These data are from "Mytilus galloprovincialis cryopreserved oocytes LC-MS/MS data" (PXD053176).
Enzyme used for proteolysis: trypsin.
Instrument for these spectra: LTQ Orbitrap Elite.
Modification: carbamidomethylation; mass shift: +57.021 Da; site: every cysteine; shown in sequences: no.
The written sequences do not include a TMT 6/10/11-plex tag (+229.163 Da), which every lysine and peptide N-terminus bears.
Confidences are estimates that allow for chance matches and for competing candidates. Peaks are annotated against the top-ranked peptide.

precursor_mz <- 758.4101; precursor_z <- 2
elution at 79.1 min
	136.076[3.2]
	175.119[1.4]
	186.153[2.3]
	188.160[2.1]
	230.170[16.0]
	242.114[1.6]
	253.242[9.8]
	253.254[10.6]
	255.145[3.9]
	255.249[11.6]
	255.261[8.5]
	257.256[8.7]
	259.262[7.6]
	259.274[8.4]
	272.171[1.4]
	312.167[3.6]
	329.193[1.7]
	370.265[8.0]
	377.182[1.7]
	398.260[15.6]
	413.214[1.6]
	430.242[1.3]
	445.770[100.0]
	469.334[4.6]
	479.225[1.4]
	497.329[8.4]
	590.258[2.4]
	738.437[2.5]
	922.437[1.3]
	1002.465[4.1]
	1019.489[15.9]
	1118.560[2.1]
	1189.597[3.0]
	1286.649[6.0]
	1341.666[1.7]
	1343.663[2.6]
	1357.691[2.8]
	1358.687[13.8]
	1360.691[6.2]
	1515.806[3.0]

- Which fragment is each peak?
  230.170 -> cleaved tag | 1019.489 -> y10 | 398.260 -> b2 | 497.329 -> b3 | 370.265 -> a2 | 469.334 -> a3 | 1002.465 -> y10-NH3 | 255.145 -> y2-NH3 | 312.167 -> y3-NH3 | 136.076 -> Imm-Y | 1189.597 -> y12 | 1515.806 -> parent | 738.437 -> b6 | 590.258 -> internal PSGYGQ | 1118.560 -> y11 | 329.193 -> y3 | 413.214 -> y4-NH3 | 242.114 -> internal PSG | 272.171 -> y2 | 175.119 -> y1 | 922.437 -> y9 | 430.242 -> y4

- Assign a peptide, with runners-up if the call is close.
  PAVPSGYGQTGPR (prob. 0.99)

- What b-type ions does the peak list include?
  b2, b3 and b6.

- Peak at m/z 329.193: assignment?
  m/z: 329.193 | Ion: y3 | Description: the last 3 residues (GPR), charge 1+

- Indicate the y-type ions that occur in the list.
  y1, y2, y3, y4, y9, y10, y11 and y12.

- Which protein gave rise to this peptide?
  Reactive oxygen species modulator 1 (AM593_10663, A0A3R5Q6I5), residues 2 to 14.